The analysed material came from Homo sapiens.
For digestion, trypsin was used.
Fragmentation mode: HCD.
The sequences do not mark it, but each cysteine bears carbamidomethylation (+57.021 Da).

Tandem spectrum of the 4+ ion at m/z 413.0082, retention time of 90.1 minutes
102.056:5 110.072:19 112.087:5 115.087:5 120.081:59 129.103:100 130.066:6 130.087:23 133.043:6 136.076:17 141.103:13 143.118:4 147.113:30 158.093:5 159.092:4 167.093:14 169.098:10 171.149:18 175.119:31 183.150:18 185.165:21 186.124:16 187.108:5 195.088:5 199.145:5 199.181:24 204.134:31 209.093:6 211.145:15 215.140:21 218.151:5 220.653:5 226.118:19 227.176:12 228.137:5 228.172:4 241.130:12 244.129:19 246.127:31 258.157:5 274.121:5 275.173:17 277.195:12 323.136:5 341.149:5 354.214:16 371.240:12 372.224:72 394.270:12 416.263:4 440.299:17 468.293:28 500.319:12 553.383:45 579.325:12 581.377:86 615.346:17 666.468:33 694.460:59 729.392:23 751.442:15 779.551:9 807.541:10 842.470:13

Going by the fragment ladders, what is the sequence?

Given a precursor m/z of 413.0082 and a charge of 4+, the neutral mass equals 1648.004 Da.

We read the y series from the C-terminus, starting from water plus a proton (19.018):
y1 147.113: +128.095 = K
y2 204.134: +57.021 = G
y3 275.173: +71.039 = A
y4 372.224: +97.051 = P
y5 500.319: +128.095 = K
y6 615.346: +115.027 = D
y7 729.392: +114.046 = N
y8 842.470: +113.078 = L/I
Step from the final y ion to the whole peptide (MH+): 806.54 = a gap that this step does not resolve

b series | from N-terminus | start H+ (1.007):
b2 215.140: +214.133 = a gap that fits L/I + T (order open)
b3 371.240: +156.100 = R
b4 468.293: +97.053 = P
b5 581.377: +113.084 = L/I
b6 694.460: +113.083 = L/I
b7 807.541: +113.081 = L/I

What the steps support is <gap 214.133>RPLLLLNDKPAGK; they leave the rest open. Each L may be isoleucine.

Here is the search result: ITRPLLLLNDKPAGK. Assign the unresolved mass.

The gap of 214.133 is IT, calculated 214.132.
Total: 1648.004 Da calculated, 1648.004 Da from the precursor.

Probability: 99%
Interpreted peaks: 112.087: immonium R-NH3, 129.103: y1-H2O+, 130.087: y1-NH3+, 141.103: int PA-CO, 147.113: y1+, 169.098: int PA, 183.150: int PL-CO, 186.124: b3++, 187.108: y2-NH3+, 199.181: int LL-CO, 204.134: y2+, 211.145: int PL, 215.140: b2+, 226.118: int PAG, 227.176: int LL, 228.137: int LN, 244.129: int DK, 258.157: int TR, 275.173: y3+, 354.214: b3-NH3+, 371.240: b3+, 372.224: y4+, 440.299: a4+, 468.293: b4+, 500.319: y5+, 553.383: a5+, 581.377: b5+, 615.346: y6+, 666.468: a6+, 694.460: b6+, 729.392: y7+, 779.551: a7+, 807.541: b7+, 842.470: y8+